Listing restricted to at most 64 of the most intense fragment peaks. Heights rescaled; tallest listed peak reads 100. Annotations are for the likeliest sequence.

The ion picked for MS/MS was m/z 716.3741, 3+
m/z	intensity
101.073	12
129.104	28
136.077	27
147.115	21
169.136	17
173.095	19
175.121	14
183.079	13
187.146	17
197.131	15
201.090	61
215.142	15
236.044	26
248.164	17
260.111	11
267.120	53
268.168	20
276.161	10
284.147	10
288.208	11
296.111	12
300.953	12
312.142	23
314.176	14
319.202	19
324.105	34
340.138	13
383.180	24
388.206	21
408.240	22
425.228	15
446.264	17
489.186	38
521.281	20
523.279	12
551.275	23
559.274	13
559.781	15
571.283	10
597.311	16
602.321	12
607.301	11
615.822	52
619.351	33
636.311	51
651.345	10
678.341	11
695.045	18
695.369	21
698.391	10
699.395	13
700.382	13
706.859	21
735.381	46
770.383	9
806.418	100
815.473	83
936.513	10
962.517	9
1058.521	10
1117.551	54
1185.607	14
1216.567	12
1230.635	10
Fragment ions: 147.115 is y1, 619.351 is y6, 815.473 is y8, 408.240 is y8^2+, 962.517 is y9, 597.311 is b6, 1185.607 is b11, 129.104 is y1-H2O, 602.321 is y6-NH3, 695.045 is precursor-CH4SO^3+, 101.073 is Q immonium, 136.077 is Y immonium
Proposed sequence: GTTSLHPISYQM[Oxidation]PVSSAQVK (about even, 60%)

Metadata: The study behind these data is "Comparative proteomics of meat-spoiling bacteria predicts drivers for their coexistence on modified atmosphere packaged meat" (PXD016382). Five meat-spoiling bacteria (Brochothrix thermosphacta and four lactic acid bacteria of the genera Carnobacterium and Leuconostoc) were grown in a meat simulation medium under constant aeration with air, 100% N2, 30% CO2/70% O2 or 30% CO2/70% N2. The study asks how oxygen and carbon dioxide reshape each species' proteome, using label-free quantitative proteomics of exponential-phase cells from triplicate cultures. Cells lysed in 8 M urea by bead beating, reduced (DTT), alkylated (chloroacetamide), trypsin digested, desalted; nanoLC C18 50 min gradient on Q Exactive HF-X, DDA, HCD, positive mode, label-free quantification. Conditions of this sample: material: bacterial cells; medium: meat simulation medium; time: exponential growth phase. The proteins were cleaved with trypsin. These are HCD spectra acquired on Q Exactive HF-X.